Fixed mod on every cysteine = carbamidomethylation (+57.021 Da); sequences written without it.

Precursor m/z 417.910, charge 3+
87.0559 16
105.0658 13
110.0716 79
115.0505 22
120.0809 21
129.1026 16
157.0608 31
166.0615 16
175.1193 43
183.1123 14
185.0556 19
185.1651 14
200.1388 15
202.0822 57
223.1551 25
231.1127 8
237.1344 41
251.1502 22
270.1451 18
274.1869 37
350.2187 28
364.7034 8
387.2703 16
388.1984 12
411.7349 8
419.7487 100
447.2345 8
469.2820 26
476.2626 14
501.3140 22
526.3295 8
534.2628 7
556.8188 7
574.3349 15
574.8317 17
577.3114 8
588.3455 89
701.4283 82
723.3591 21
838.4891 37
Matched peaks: 175.1193 [y1], 274.1869 [y2], 387.2703 [y3], 501.3140 [y4], 588.3455 [y5], 701.4283 [y6], 838.4891 [y7], 419.7487 [y7^2], 469.2820 [y8^2], 202.0822 [b2], 574.3349 [y10-NH3^2], 185.0556 [b2-NH3], 534.2628 [b5-NH3], 223.1551 [internal HI-CO], 237.1344 [internal VH], 251.1502 [internal HI], 350.2187 [internal IVH], 87.0559 [imm(N)], 110.0716 [imm(H)], 574.8317 [y10-NH3^2 isotope]
Possible peptides: {"SNIVHISNLVR": "99%"}
Modifications: none; Molecular formula: C54H94N18O16; Intensity explained: 73%; Protein match: Apoptotic chromatin condensation inducer in the nucleus (ACIN1, Q9UKV3); Precursor neutral mass: 1250.708 Da; Residues the ladder does not order: S1-N2

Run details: Sample: Homo sapiens. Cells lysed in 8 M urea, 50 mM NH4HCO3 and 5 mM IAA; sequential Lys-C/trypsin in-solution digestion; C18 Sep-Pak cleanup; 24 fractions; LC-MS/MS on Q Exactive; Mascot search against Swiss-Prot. Sample conditions: run type: fraction series; strain: Hep3B; material: cells; health: hepatocellular carcinoma; method: Q Exactive, data-dependent LC-MS/MS; fraction: fraction 13. Spectra were acquired by HCD fragmentation.